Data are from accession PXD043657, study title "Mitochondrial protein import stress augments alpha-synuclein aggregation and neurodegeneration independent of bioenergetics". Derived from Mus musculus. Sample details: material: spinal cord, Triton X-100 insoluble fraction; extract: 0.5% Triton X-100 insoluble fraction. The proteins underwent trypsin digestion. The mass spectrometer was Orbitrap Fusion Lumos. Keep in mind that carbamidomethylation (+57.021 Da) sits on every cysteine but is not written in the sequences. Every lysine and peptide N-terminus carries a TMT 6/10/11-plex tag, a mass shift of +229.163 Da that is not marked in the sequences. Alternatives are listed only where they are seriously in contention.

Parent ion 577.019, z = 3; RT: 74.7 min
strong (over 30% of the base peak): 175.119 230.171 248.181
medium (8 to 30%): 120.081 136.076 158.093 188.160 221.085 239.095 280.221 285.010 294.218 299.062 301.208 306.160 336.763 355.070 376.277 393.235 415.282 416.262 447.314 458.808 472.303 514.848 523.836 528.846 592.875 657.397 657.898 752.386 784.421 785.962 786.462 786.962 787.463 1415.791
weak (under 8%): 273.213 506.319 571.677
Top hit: KIENLQEQLR
Certainty: very strong, 99%
Modified residues: only the fixed ones | Matched intensity: 35% | Cleavages seen: 7 of 9 | Precursor neutral mass: 1728.035 Da | Stretches of unproven order: I2-E3, Q8-L9
Annotated peaks:
- y1-NH3+, 158.093
- y1+, 175.119
- whole tag, 230.171
- b1++, 294.218
- b3++, 415.282
- y3+, 416.262
- b4++, 472.303
- b5++, 528.846
- b6++, 592.875
- b7++, 657.397
- b7++ M+1, 657.898